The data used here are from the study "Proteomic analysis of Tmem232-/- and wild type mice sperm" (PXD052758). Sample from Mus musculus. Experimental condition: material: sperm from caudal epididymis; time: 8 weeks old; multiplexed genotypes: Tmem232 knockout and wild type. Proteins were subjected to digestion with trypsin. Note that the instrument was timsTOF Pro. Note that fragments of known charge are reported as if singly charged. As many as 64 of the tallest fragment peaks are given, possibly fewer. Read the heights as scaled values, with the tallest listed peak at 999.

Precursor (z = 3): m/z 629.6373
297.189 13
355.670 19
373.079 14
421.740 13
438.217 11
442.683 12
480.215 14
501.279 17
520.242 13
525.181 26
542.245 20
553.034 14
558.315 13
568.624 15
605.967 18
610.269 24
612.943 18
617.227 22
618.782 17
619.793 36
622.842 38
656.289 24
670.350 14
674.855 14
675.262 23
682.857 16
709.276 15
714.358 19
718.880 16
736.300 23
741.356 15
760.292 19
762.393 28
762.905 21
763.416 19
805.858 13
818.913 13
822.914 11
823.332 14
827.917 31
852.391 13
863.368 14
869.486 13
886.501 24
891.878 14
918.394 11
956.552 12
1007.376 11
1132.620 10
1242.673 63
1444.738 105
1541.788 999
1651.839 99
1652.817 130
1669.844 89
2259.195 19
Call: GC(cam)QPSDIENPRGSQTIK, fairly confident, 90%
Modifications: carbamidomethylation on C2
Chemical formula: C76H127N25O29S
Precursor error: -2.7 ppm
Bonds covered: 6 of 16
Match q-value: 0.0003
From protein: Integrin beta-1 (Itgb1, P09055)
Protein's organism: Mus musculus
Observed mass: 1885.890 Da
Annotation:
PSDIE internal	542.245
b(12)++	656.289
y(12)-H2O++	670.350
y(13)-NH3++	714.358
y(14)-H2O++	762.393
y(8)-NH3	869.486
y(8)	886.501
y(11)	1242.673
y(13)	1444.738
y(14)	1541.788
y(15)-H2O	1651.839
y(15)-NH3	1652.817
y(15)	1669.844